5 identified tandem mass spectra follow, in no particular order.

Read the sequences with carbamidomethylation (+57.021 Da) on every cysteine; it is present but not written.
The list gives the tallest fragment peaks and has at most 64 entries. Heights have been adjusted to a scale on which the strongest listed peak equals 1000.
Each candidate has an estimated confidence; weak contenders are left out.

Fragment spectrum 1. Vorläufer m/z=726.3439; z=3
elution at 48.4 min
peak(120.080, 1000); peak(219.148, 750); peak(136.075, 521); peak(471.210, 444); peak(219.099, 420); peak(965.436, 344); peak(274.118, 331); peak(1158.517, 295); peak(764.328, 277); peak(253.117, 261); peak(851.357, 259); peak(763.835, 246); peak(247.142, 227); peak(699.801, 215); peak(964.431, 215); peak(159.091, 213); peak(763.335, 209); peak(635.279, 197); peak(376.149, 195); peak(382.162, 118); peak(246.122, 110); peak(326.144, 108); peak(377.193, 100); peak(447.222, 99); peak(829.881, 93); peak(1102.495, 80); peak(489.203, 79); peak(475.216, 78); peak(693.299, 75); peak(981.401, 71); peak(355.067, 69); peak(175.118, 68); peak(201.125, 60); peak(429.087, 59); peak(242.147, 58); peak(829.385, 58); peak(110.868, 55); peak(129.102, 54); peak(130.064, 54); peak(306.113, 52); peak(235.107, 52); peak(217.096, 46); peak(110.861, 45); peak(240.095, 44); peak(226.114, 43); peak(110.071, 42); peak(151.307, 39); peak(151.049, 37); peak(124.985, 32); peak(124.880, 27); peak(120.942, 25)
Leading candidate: VFSWLQQEGHLSEEEMAR isolated at M+1 [high, 90%]
Explained intensity: 62%
Source protein: Trifunctional purine biosynthetic protein adenosine-3 (GART, P22102)
Protein's organism: Homo sapiens
Fragment assignments:
peak(120.080, 1000) (imm. F); peak(219.148, 750) (a(2)); peak(136.075, 521) (?); peak(471.210, 444) (?); peak(219.099, 420) (?); peak(965.436, 344) (y(16)++); peak(274.118, 331) (internal-SW); peak(1158.517, 295) (y(10)); peak(764.328, 277) (y(6)); peak(253.117, 261) (?); peak(851.357, 259) (y(7)); peak(763.835, 246) (y(13)-NH3++); peak(247.142, 227) (b(2)); peak(699.801, 215) (y(12)-NH3++); peak(964.431, 215) (y(8)); peak(159.091, 213) (imm. W); peak(763.335, 209) (y(13)-H2O++); peak(635.279, 197) (y(5)); peak(376.149, 195) (?); peak(382.162, 118) (?); peak(246.122, 110) (internal-SW-CO); peak(326.144, 108) (?); peak(377.193, 100) (y(3)); peak(447.222, 99) (?); peak(829.881, 93) (?); peak(1102.495, 80) (?); peak(489.203, 79) (y(4)-NH3); peak(475.216, 78) (?); peak(693.299, 75) (?); peak(981.401, 71) (?); peak(355.067, 69) (?); peak(175.118, 68) (y(1)); peak(201.125, 60) (internal-LS); peak(429.087, 59) (?); peak(242.147, 58) (internal-LQ); peak(829.385, 58) (?); peak(110.868, 55) (?); peak(129.102, 54) (?); peak(130.064, 54) (?); peak(306.113, 52) (?); peak(235.107, 52) (internal-FS); peak(217.096, 46) (internal-FS-H2O); peak(110.861, 45) (?); peak(240.095, 44) (?); peak(226.114, 43) (?); peak(110.071, 42) (imm. H); peak(151.307, 39) (?); peak(151.049, 37) (?); peak(124.985, 32) (?); peak(124.880, 27) (?); peak(120.942, 25) (?)

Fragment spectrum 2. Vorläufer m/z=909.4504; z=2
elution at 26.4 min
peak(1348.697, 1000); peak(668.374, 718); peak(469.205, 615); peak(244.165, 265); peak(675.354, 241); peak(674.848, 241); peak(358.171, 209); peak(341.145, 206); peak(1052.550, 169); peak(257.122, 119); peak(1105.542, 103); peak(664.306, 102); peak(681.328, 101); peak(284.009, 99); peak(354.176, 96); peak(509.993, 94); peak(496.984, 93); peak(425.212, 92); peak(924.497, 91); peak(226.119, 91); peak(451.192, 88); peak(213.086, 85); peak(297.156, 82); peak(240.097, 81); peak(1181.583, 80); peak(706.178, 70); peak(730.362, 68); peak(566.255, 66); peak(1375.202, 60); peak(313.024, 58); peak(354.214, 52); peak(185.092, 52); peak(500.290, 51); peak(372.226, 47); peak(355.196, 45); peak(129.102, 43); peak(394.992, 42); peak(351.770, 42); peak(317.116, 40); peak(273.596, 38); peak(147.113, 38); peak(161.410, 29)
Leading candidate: DPQQPAQQQQPAQQPK isolated at M+1 [high, 90%]
Explained intensity: 77%
Source protein: Cyclin-K (CCNK, O75909)
Protein's organism: Homo sapiens
Fragment assignments:
peak(1348.697, 1000) (y(12)); peak(668.374, 718) (y(6)); peak(469.205, 615) (b(4)); peak(244.165, 265) (y(2)); peak(675.354, 241) (y(12)++ iso1); peak(674.848, 241) (y(12)++); peak(358.171, 209) (?); peak(341.145, 206) (b(3)); peak(1052.550, 169) (y(9)); peak(257.122, 119) (?); peak(1105.542, 103) (?); peak(664.306, 102) (?); peak(681.328, 101) (internal-PAQQQQ); peak(284.009, 99) (?); peak(354.176, 96) (internal-PQQ); peak(509.993, 94) (?); peak(496.984, 93) (?); peak(425.212, 92) (internal-QQPA); peak(924.497, 91) (y(8)); peak(226.119, 91) (internal-PQ); peak(451.192, 88) (b(4)-H2O); peak(213.086, 85) (b(2)); peak(297.156, 82) (internal-QPA); peak(240.097, 81) (?); peak(1181.583, 80) (?); peak(706.178, 70) (?); peak(730.362, 68) (y(13)-NH3++); peak(566.255, 66) (b(5)); peak(1375.202, 60) (?); peak(313.024, 58) (?); peak(354.214, 52) (y(3)-H2O); peak(185.092, 52) (a(2)); peak(500.290, 51) (y(4)); peak(372.226, 47) (y(3)); peak(355.196, 45) (y(3)-NH3); peak(129.102, 43) (y(1)-H2O); peak(394.992, 42) (?); peak(351.770, 42) (?); peak(317.116, 40) (?); peak(273.596, 38) (?); peak(147.113, 38) (y(1)); peak(161.410, 29) (?)

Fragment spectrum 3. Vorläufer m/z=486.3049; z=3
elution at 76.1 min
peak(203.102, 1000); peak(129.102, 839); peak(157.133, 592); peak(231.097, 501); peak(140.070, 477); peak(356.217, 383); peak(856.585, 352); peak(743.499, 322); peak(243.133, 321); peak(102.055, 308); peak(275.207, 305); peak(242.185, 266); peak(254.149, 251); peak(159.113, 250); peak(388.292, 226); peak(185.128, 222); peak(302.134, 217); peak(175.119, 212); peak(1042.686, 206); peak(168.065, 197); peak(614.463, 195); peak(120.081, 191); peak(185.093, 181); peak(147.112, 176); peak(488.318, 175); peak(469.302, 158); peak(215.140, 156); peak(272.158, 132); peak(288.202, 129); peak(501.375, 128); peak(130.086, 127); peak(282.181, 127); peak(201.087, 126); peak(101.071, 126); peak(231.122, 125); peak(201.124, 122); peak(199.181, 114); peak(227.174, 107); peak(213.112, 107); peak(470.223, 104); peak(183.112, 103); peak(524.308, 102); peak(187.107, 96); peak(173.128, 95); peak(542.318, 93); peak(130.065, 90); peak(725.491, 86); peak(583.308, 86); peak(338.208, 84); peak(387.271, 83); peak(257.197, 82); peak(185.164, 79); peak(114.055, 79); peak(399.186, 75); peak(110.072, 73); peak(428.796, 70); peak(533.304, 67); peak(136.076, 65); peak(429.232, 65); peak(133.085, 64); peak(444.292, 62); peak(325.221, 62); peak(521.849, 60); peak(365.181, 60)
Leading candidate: TEALSVIELLLKK [very high, 99%]
Explained intensity: 52%
Source protein: Proteasome adapter and scaffold protein ECM29 (ECPAS, Q5VYK3)
Protein's organism: Homo sapiens
Fragment assignments:
peak(203.102, 1000) (a(2)); peak(129.102, 839) (y(1)-H2O); peak(157.133, 592) (?); peak(231.097, 501) (b(2)); peak(140.070, 477) (?); peak(356.217, 383) (internal-IEL); peak(856.585, 352) (y(7)); peak(743.499, 322) (y(6)); peak(243.133, 321) (?); peak(102.055, 308) (imm. E); peak(275.207, 305) (y(2)); peak(242.185, 266) (?); peak(254.149, 251) (internal-ALS-H2O); peak(159.113, 250) (?); peak(388.292, 226) (y(3)); peak(185.128, 222) (?); peak(302.134, 217) (b(3)); peak(175.119, 212) (?); peak(1042.686, 206) (y(9)); peak(168.065, 197) (?); peak(614.463, 195) (y(5)); peak(120.081, 191) (?); peak(185.093, 181) (?); peak(147.112, 176) (y(1)); peak(488.318, 175) (?); peak(469.302, 158) (internal-IELL); peak(215.140, 156) (?); peak(272.158, 132) (internal-ALS); peak(288.202, 129) (?); peak(501.375, 128) (y(4)); peak(130.086, 127) (y(1)-NH3); peak(282.181, 127) (?); peak(201.087, 126) (?); peak(101.071, 126) (?); peak(231.122, 125) (?); peak(201.124, 122) (?); peak(199.181, 114) (?); peak(227.174, 107) (?); peak(213.112, 107) (?); peak(470.223, 104) (?); peak(183.112, 103) (?); peak(524.308, 102) (?); peak(187.107, 96) (?); peak(173.128, 95) (?); peak(542.318, 93) (?); peak(130.065, 90) (?); peak(725.491, 86) (y(6)-H2O); peak(583.308, 86) (b(6)-H2O); peak(338.208, 84) (internal-IEL-H2O); peak(387.271, 83) (?); peak(257.197, 82) (y(2)-H2O); peak(185.164, 79) (?); peak(114.055, 79) (?); peak(399.186, 75) (?); peak(110.072, 73) (?); peak(428.796, 70) (y(7)++); peak(533.304, 67) (?); peak(136.076, 65) (?); peak(429.232, 65) (internal-SVIE); peak(133.085, 64) (?); peak(444.292, 62) (?); peak(325.221, 62) (?); peak(521.849, 60) (y(9)++); peak(365.181, 60) (?)

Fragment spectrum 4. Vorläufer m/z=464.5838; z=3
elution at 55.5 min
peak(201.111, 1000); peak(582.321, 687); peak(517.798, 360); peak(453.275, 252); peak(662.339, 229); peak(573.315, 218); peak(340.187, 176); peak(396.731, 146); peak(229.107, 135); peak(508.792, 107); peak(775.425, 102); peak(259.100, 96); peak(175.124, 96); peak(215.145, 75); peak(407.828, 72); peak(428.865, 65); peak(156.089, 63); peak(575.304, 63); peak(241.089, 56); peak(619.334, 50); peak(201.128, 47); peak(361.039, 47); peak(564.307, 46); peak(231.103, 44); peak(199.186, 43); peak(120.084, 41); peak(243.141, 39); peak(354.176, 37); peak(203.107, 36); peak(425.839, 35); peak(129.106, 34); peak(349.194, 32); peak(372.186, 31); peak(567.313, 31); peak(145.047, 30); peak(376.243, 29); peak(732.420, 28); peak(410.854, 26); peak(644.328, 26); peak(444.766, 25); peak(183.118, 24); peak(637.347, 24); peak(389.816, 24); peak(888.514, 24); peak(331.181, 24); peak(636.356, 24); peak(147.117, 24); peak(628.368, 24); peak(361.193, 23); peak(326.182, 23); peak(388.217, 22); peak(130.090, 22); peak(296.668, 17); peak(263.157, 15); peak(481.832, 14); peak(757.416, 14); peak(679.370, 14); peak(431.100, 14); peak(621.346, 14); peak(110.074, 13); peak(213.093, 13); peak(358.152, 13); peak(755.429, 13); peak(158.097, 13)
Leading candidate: DIEQ[Deamidated]IIRNYAR [very high, 99%]
Explained intensity: 46%
Source protein: NF-kappa-B-repressing factor (NKRF, O15226)
Protein's organism: Homo sapiens
Fragment assignments:
peak(201.111, 1000) (?); peak(582.321, 687) (y(9)++); peak(517.798, 360) (y(8)++); peak(453.275, 252) (y(7)++); peak(662.339, 229) (y(5)-NH3); peak(573.315, 218) (y(9)-H2O++); peak(340.187, 176) (y(5)++); peak(396.731, 146) (y(6)++); peak(229.107, 135) (?); peak(508.792, 107) (?); peak(775.425, 102) (y(6)-NH3); peak(259.100, 96) (?); peak(175.124, 96) (y(1)); peak(215.145, 75) (?); peak(407.828, 72) (?); peak(428.865, 65) (?); peak(156.089, 63) (?); peak(575.304, 63) (?); peak(241.089, 56) (?); peak(619.334, 50) (?); peak(201.128, 47) (a(2)); peak(361.039, 47) (?); peak(564.307, 46) (?); peak(231.103, 44) (?); peak(199.186, 43) (?); peak(120.084, 41) (?); peak(243.141, 39) (?); peak(354.176, 37) (?); peak(203.107, 36) (?); peak(425.839, 35) (?); peak(129.106, 34) (?); peak(349.194, 32) (?); peak(372.186, 31) (?); peak(567.313, 31) (?); peak(145.047, 30) (?); peak(376.243, 29) (?); peak(732.420, 28) (?); peak(410.854, 26) (?); peak(644.328, 26) (?); peak(444.766, 25) (y(7)-NH3++); peak(183.118, 24) (?); peak(637.347, 24) (?); peak(389.816, 24) (?); peak(888.514, 24) (y(7)-NH3); peak(331.181, 24) (?); peak(636.356, 24) (?); peak(147.117, 24) (?); peak(628.368, 24) (?); peak(361.193, 23) (?); peak(326.182, 23) (?); peak(388.217, 22) (y(6)-NH3++); peak(130.090, 22) (?); peak(296.668, 17) (?); peak(263.157, 15) (?); peak(481.832, 14) (?); peak(757.416, 14) (?); peak(679.370, 14) (y(5)); peak(431.100, 14) (?); peak(621.346, 14) (?); peak(110.074, 13) (?); peak(213.093, 13) (?); peak(358.152, 13) (?); peak(755.429, 13) (?); peak(158.097, 13) (y(1)-NH3)

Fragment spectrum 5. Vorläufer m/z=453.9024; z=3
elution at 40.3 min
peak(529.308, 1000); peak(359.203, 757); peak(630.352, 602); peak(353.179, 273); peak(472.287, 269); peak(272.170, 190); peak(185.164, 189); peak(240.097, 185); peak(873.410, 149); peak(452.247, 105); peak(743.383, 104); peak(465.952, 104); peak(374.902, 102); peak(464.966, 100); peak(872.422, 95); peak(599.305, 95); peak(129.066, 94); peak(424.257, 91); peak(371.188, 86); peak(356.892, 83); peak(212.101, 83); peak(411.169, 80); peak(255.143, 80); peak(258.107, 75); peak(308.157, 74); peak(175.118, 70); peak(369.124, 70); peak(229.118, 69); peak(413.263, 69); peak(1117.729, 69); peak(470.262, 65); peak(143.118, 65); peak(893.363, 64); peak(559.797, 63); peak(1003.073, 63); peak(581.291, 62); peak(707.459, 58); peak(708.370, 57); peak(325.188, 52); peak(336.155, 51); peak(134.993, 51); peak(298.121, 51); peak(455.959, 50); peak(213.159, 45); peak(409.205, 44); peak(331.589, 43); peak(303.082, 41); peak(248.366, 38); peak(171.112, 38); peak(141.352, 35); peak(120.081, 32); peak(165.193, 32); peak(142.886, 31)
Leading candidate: EQLVEMTGLSPR [very high, 99%]
Explained intensity: 71%
Fragment assignments:
peak(529.308, 1000) (y(5)); peak(359.203, 757) (y(3)); peak(630.352, 602) (y(6)); peak(353.179, 273) (b(3)-H2O); peak(472.287, 269) (y(4)); peak(272.170, 190) (y(2)); peak(185.164, 189) (internal-LV-CO); peak(240.097, 185) (b(2)-H2O); peak(873.410, 149) (y(8)-NH3); peak(452.247, 105) (b(4)-H2O); peak(743.383, 104) (y(7)-H2O); peak(465.952, 104) (?); peak(374.902, 102) (?); peak(464.966, 100) (?); peak(872.422, 95) (y(8)-H2O); peak(599.305, 95) (b(5)); peak(129.066, 94) (?); peak(424.257, 91) (?); peak(371.188, 86) (b(3)); peak(356.892, 83) (?); peak(212.101, 83) (?); peak(411.169, 80) (?); peak(255.143, 80) (y(2)-NH3); peak(258.107, 75) (b(2)); peak(308.157, 74) (?); peak(175.118, 70) (y(1)); peak(369.124, 70) (?); peak(229.118, 69) (internal-VE); peak(413.263, 69) (?); peak(1117.729, 69) (?); peak(470.262, 65) (b(4)); peak(143.118, 65) (internal-GL-CO); peak(893.363, 64) (?); peak(559.797, 63) (?); peak(1003.073, 63) (?); peak(581.291, 62) (b(5)-H2O); peak(707.459, 58) (?); peak(708.370, 57) (?); peak(325.188, 52) (?); peak(336.155, 51) (?); peak(134.993, 51) (?); peak(298.121, 51) (?); peak(455.959, 50) (?); peak(213.159, 45) (internal-LV); peak(409.205, 44) (?); peak(331.589, 43) (?); peak(303.082, 41) (?); peak(248.366, 38) (?); peak(171.112, 38) (internal-GL); peak(141.352, 35) (?); peak(120.081, 32) (?); peak(165.193, 32) (?); peak(142.886, 31) (?)

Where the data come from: This one is from Homo sapiens. For digestion, trypsin was used. Fragmentation technique: HCD.